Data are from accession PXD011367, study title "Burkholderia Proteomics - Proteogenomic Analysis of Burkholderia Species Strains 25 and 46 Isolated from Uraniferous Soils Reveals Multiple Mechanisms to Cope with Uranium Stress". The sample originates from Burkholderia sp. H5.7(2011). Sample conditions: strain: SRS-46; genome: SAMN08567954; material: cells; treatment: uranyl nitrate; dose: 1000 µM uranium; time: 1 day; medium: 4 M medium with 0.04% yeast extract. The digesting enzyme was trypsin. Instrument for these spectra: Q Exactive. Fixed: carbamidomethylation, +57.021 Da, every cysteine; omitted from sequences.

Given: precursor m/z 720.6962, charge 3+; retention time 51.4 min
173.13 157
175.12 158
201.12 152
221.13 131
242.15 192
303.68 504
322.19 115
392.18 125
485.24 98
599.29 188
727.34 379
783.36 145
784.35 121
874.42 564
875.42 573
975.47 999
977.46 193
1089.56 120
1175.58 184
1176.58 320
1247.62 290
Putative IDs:
#1 IQSENQTLASITFQNYFR	near certain, 99%
Elemental formula: C96H146N26O31
Monoisotopic mass: 2159.0647 Da
Precursor mass error: +0.9 ppm
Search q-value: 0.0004
Measured neutral mass: 2159.067 Da
Peak identities: internal SI-CO (173.13); y1 (175.12); internal SI (201.12); b2 (242.15); y2 (322.19); y3 (485.24); y4 (599.29); y5 (727.34); b7-H2O (783.36); b7-NH3 (784.35); y6 (874.42); y7 (975.47); y9 (1175.58)